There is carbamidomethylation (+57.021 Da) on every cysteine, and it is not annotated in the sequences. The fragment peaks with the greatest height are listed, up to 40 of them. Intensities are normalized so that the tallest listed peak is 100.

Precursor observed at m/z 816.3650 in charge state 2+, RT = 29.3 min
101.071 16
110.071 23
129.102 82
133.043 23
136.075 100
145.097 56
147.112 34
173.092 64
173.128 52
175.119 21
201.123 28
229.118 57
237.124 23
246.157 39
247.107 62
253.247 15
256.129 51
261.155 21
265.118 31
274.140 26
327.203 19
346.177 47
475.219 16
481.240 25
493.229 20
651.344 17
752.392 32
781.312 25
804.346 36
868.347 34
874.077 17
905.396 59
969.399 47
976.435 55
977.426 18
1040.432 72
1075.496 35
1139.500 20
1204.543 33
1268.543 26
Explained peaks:
- y1, 175.119
- y2, 246.157
- y7, 781.312
- y8, 868.347
- y9, 969.399
- y10, 1040.432
- y11, 1139.500
- y12, 1268.543
- b2, 265.118
- b4, 493.229
- y8-CH4SO, 804.346
- y9-CH4SO, 905.396
- y10-CH4SO, 976.435
- y11-CH4SO, 1075.496
- y12-CH4SO, 1204.543
- b2-H2O, 247.107
- b3-H2O, 346.177
- b4-H2O, 475.219
- a2, 237.124
- immonium Y, 136.075
Leading candidate: YTVEVATSADM(+15.99)SDAR
Est. probability: 99%
Share of listed intensity explained: 54%; Bond coverage: 9 of 14; Residues the ladder does not order: Y1-T2, A9-D13

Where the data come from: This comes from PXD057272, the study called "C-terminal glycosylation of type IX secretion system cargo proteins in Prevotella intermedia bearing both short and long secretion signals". Source organism: Prevotella intermedia ATCC 25611 = DSM 20706. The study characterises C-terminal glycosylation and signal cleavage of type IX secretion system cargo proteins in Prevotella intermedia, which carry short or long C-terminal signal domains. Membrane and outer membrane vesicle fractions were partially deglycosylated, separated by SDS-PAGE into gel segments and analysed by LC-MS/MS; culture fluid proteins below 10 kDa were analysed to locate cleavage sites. Experimental condition: strain: ATCC 25611; medium: brain-heart infusion and tryptic soy broth with hemin, vitamin K and cysteine; time: 24 h growth. Digested with trypsin. Analysis was carried out on Orbitrap Fusion Lumos.